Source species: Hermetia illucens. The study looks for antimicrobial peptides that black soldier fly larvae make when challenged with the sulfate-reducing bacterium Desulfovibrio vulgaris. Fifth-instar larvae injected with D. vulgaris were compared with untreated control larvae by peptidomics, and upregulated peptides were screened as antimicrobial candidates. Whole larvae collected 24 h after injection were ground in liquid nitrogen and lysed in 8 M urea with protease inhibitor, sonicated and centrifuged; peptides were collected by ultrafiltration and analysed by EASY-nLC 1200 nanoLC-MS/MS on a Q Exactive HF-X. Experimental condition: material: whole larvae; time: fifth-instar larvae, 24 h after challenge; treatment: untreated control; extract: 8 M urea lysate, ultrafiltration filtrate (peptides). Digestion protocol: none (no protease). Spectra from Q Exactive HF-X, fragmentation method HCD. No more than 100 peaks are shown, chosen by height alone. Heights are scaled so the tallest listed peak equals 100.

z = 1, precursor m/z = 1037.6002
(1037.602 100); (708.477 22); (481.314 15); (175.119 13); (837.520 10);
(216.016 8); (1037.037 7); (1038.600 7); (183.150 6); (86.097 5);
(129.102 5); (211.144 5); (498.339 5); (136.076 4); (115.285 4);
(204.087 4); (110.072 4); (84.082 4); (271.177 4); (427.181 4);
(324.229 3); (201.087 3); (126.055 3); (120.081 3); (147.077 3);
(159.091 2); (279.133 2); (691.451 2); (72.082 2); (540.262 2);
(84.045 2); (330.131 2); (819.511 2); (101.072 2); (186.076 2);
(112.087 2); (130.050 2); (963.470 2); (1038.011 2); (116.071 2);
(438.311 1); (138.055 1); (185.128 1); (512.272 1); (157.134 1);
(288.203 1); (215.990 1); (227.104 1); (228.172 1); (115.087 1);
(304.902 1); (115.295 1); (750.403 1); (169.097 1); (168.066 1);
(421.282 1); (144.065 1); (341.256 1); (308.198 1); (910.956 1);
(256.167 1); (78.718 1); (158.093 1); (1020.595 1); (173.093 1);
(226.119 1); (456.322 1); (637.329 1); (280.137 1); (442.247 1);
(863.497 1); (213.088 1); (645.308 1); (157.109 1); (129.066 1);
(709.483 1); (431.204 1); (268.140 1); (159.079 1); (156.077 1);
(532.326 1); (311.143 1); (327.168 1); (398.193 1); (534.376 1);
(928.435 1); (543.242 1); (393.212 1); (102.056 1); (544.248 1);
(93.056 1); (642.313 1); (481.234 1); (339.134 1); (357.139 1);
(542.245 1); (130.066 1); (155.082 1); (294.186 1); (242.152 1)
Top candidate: AEEPIPILR
Certainty: 0.99
Modified residues: none; Molecular formula: C47H80N12O14; Theoretical neutral mass: 1036.5917 Da; Precursor mass error: +1.2 ppm; Matched intensity: 67%; Backbone bonds with an ion: 6 of 8; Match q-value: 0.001; From protein: Uncharacterized protein (HERILL_LOCUS130, A0A7R8U9P2); Protein's organism: Hermetia illucens
Identified fragments:
175.12	y1
288.20	y2
498.34	y4
708.48	y6
837.52	y7
201.09	b2
330.13	b3
427.18	b4
540.26	b5
750.40	b7
863.50	b8
157.11	y1-H2O
481.31	y4-NH3
691.45	y6-NH3
819.51	y7-H2O
173.09	a2
512.27	a5
1037.60	p
183.15	internal PI-CO
211.14	internal PI
227.10	internal EP
308.20	internal PIP
324.23	internal IPI
421.28	internal PIPI
84.05	imm. E-H2O
86.10	imm. L/I
102.06	imm. E
112.09	imm. R-NH3
709.48	y6 iso1
1038.60	p iso1